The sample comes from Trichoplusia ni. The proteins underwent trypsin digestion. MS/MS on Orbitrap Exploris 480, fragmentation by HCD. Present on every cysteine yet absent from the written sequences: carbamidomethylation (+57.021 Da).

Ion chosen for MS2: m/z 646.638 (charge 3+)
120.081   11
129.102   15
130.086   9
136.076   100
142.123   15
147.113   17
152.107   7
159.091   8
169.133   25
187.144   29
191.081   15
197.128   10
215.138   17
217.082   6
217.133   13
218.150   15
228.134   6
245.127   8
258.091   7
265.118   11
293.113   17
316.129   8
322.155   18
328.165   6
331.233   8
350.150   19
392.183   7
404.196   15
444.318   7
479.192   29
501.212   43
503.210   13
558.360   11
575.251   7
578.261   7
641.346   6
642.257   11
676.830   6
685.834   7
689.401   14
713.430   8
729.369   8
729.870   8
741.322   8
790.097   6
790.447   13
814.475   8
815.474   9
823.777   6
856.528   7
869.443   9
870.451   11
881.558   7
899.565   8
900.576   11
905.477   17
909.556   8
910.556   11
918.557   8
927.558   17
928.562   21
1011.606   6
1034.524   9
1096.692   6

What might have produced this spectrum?
YWEYVYEDTMNLIAK (confident, 99%)

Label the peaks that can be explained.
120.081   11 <unassigned>
129.102   15 <y1-H2O>
130.086   9 <y1-NH3>
136.076   100 <imm. Y>
142.123   15 <unassigned>
147.113   17 <y1>
152.107   7 <unassigned>
159.091   8 <imm. W>
169.133   25 <unassigned>
187.144   29 <unassigned>
191.081   15 <unassigned>
197.128   10 <unassigned>
215.138   17 <unassigned>
217.082   6 <unassigned>
217.133   13 <unassigned>
218.150   15 <y2>
228.134   6 <unassigned>
245.127   8 <unassigned>
258.091   7 <unassigned>
265.118   11 <unassigned>
293.113   17 <unassigned>
316.129   8 <unassigned>
322.155   18 <a2>
328.165   6 <unassigned>
331.233   8 <y3>
350.150   19 <b2>
392.183   7 <int EYV>
404.196   15 <unassigned>
444.318   7 <y4>
479.192   29 <b3>
501.212   43 <unassigned>
503.210   13 <unassigned>
558.360   11 <y5>
575.251   7 <unassigned>
578.261   7 <int WEYV>
641.346   6 <unassigned>
642.257   11 <b4>
676.830   6 <unassigned>
685.834   7 <unassigned>
689.401   14 <y6>
713.430   8 <unassigned>
729.369   8 <unassigned>
729.870   8 <unassigned>
741.322   8 <b5>
790.097   6 <unassigned>
790.447   13 <y7>
814.475   8 <unassigned>
815.474   9 <unassigned>
823.777   6 <unassigned>
856.528   7 <unassigned>
869.443   9 <unassigned>
870.451   11 <unassigned>
881.558   7 <unassigned>
899.565   8 <unassigned>
900.576   11 <unassigned>
905.477   17 <y8>
909.556   8 <unassigned>
910.556   11 <unassigned>
918.557   8 <unassigned>
927.558   17 <unassigned>
928.562   21 <unassigned>
1011.606   6 <unassigned>
1034.524   9 <y9>
1096.692   6 <unassigned>

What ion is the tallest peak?
The identity of the m/z 136.076 peak is imm. Y: the immonium ion of tyrosine.

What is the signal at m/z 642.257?
The annotation at m/z 642.257 is b4, which stands for the first 4 residues (YWEY), charge 1+.